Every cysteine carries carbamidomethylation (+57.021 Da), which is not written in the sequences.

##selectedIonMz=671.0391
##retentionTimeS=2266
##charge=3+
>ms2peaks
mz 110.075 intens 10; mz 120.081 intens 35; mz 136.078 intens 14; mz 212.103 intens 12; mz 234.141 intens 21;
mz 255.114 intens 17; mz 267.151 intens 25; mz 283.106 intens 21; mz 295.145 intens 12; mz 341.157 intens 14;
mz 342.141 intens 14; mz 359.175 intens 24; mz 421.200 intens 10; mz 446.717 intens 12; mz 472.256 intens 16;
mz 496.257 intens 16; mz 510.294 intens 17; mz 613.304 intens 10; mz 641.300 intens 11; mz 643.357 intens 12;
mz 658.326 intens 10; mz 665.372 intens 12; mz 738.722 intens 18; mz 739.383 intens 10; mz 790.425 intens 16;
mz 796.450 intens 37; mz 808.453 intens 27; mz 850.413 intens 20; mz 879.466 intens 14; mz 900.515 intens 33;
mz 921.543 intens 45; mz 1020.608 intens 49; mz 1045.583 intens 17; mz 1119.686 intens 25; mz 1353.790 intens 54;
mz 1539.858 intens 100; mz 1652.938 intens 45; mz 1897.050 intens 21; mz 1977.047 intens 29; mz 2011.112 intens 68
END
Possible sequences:
  NPFIGEPHVVLGQLYLSK | 99%
Mods: none; Formula: C95H147N23O25; Mass error: +0.8 ppm; Explained intensity: 71%; From protein: Tetratricopeptide repeat protein like (CEY00_Acc32897, A0A2R6P3R1); Protein positions: 344-361; Measured neutral mass: 2010.095 Da
Peak labels: immonium F (120.081), immonium Y (136.078), b(2) (212.103), y(2) (234.141), b(3)-H2O (341.157), b(3)-NH3 (342.141), b(3) (359.175), b(8)^2 (446.717), b(4) (472.256), b(9)^2 (496.257), y(4) (510.294), b(6)-NH3 (641.300), b(6) (658.326), p-NH3^3 (665.372), y(7) (808.453), y(16)^2 (900.515), y(8) (921.543), y(9) (1020.608), y(10) (1119.686), y(12) (1353.790), y(14) (1539.858), y(15) (1652.938), y(17) (1897.050), p (2011.112)

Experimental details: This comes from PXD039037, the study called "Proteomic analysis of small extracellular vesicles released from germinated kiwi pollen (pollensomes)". Sample: Actinidia chinensis. Extracellular vesicles (pollensomes) were isolated from the medium of kiwi pollen germinated in vitro and profiled by proteomics. The aim was to characterise the vesicle proteome and its markers such as ALIX homolog. Sample conditions: material: extracellular vesicles from pollen; treatment: germinated pollen; medium: germination medium (10% sucrose, boric acid, calcium nitrate). Protein digestion was performed with trypsin. What were the spectra measured on? TripleTOF 6600.